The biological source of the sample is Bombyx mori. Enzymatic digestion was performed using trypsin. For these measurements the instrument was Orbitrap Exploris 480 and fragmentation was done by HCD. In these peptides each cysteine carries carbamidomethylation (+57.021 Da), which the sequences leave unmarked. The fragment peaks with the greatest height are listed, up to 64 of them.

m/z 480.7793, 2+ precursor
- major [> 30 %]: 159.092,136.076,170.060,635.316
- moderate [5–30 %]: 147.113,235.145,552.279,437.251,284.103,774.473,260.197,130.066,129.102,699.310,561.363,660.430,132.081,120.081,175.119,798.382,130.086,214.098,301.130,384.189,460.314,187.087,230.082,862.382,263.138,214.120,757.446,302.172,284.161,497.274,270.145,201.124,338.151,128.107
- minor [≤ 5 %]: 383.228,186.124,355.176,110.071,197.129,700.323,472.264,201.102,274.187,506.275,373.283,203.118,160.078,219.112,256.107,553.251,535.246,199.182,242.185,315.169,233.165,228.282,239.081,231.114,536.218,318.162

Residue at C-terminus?
K = lysine.

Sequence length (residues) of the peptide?
Number of residues: 8.

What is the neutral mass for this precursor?
Neutral mass = 2 × (m/z − 1.00728) = 959.544 Da.

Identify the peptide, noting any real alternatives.
WNVTSILK [0.99]

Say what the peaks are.
y1 +K 147.113, y2 +L 260.197, y3 +I 373.283, y4 +S 460.314, y5 +T 561.363, y6 +V 660.430, y7 +N 774.473, b2 +WN 301.130, y1-H2O 129.102, y1-NH3 130.086, y2-H2O 242.185, y7-NH3 757.446, b2-NH3 284.103, p-NH3^2+ 472.264, internal TSI-H2O 284.161, internal TSI 302.172, internal NVT 315.169, imm(W) 159.092

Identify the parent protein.
Elongator complex protein 2 (A0A8R2LWU2), residues 95 to 102.